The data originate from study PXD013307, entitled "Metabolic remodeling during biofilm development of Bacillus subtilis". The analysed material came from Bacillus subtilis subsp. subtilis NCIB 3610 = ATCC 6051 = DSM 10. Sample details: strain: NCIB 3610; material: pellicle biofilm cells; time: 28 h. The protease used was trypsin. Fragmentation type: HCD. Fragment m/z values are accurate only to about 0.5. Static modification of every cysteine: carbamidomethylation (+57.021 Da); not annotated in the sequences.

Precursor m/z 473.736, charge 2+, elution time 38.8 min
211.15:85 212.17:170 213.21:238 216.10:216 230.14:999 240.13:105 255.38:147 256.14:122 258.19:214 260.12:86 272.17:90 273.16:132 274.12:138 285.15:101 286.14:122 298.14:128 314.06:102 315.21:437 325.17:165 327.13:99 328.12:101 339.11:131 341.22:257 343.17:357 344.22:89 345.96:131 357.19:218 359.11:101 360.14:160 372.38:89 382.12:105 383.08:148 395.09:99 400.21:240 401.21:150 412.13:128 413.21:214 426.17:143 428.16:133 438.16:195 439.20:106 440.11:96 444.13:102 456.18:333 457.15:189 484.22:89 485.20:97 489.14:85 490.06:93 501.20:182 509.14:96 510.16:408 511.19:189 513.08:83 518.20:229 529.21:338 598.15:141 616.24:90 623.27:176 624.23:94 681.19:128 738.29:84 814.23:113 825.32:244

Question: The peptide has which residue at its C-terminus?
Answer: P, that is, proline.

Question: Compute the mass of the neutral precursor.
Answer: Evaluating 2 × (m/z − 1.00728) gives 945.457 Da.

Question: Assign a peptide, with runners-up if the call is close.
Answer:
  TAGLWSTNP, firm, 99%

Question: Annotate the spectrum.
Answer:
  212.17 b3-H2O or y2-H2O
  230.14 y2 or b3
  325.17 b4-H2O
  343.17 b4
  529.21 b5
  616.24 b6